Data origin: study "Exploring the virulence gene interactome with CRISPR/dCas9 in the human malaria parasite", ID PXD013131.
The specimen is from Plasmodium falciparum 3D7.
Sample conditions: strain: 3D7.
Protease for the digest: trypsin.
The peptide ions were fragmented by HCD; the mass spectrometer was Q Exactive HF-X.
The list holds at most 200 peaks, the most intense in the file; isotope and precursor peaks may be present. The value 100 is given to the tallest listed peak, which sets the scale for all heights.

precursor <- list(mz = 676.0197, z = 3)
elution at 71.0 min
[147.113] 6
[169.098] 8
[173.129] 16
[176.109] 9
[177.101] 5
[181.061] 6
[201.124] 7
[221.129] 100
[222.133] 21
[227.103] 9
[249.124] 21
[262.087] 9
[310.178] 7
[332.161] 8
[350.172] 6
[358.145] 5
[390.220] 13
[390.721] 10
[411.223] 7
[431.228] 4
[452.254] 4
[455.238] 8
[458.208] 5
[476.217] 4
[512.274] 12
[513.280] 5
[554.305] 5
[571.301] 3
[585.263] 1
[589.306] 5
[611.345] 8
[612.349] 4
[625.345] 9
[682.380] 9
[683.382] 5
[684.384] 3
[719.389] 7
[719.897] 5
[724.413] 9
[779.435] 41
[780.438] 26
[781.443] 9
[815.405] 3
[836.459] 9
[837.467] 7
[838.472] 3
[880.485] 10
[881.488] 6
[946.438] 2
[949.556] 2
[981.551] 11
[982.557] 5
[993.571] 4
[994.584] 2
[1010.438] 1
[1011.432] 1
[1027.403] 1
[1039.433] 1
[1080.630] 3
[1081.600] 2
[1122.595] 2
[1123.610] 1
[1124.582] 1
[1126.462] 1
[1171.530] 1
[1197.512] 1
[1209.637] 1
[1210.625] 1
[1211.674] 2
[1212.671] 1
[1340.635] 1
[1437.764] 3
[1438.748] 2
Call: NM(+15.99)TIIPEMVGSIVAVHNGK - 99%
Modifications: oxidation on M2 | Elemental formula: C87H148N24O27S2 | Calculated monoisotopic mass: 2025.0387 Da | Mass error: -0.7 ppm | Explained intensity: 20% | Backbone bonds with an ion: 11 of 18 | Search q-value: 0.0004 | Protein: 40S ribosomal protein S19 (PF3D7_1317800, C0H5C2) | Protein positions: 82-100 | Protein's organism: Plasmodium falciparum | Precursor neutral mass: 2025.037 Da
Ion assignments: y10 = 981.551 | y7 = 724.413 | b2 = 262.087 | y6 = 625.345 | y4 = 455.238 | y14++ = 719.389 | y1 = 147.113 | b4-H2O = 458.208 | y5 = 554.305 | y10 13C = 982.557 | int PEM = 358.145 | b5 = 589.306 | y14++ 13C = 719.897 | b4 = 476.217 | y11 = 1080.630 | b7 = 815.405 | y14 = 1437.764 | b5-H2O = 571.301 | y12 = 1211.674 | b8 = 946.438 | b11-H2O = 1171.530 | y12 13C = 1212.671